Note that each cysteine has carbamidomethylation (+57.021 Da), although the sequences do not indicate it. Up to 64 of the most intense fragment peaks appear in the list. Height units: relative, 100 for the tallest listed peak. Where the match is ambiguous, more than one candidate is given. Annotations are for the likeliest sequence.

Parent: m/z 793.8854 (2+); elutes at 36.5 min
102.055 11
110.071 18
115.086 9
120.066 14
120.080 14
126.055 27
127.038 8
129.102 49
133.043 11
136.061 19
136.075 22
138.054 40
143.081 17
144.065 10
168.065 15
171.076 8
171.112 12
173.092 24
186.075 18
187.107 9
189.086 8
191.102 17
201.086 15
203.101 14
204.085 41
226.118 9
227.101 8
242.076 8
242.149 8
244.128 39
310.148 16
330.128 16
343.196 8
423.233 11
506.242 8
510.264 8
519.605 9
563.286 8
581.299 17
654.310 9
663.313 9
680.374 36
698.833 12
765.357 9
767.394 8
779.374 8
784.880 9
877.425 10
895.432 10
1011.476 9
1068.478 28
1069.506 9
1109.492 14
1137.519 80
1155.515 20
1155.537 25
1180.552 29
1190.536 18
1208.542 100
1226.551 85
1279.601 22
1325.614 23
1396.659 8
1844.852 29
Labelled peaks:
  1208.542 b13-H2O
  1226.551 b13
  1137.519 b12-H2O
  244.128 y3-H2O
  680.374 b7
  1068.478 b11
  1155.537 b12
  173.092 b2
  1325.614 b14
  110.071 imm(H)
  581.299 b6
  191.102 y2
  143.081 int AA
  310.148 b3
  120.066 y1
  698.833 b15^2
  171.112 int AV
  102.055 y1-H2O
  423.233 b4
  654.310 b14-H2O^2
  663.313 b14^2
  187.107 int VS
  1011.476 b10
  115.086 int AA-CO
  784.880 p-H2O^2
  563.286 b6-H2O
  1396.659 b15
  767.394 b8
  510.264 b5
  242.149 int AVA
  506.242 b10^2
  343.196 y4-H2O
Likeliest peptide: TAHLSAVSEDGSAVAAT
Confidence in the match: secure, 99%
Other possibilities: none found
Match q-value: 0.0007
Protein: Glutathione hydrolase 1 proenzyme (Ggt1, Q60928)
Organism: Mus musculus

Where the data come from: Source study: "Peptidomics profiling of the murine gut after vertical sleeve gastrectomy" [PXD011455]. The analysed material came from Mus musculus. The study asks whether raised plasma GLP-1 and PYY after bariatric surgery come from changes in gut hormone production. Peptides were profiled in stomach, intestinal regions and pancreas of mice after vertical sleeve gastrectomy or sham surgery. Sample details: extract: 80% acetonitrile supernatant, HLB solid phase extraction, reduced and alkylated peptides. Enzyme field: none; sample not digested. Instrument | Q Exactive.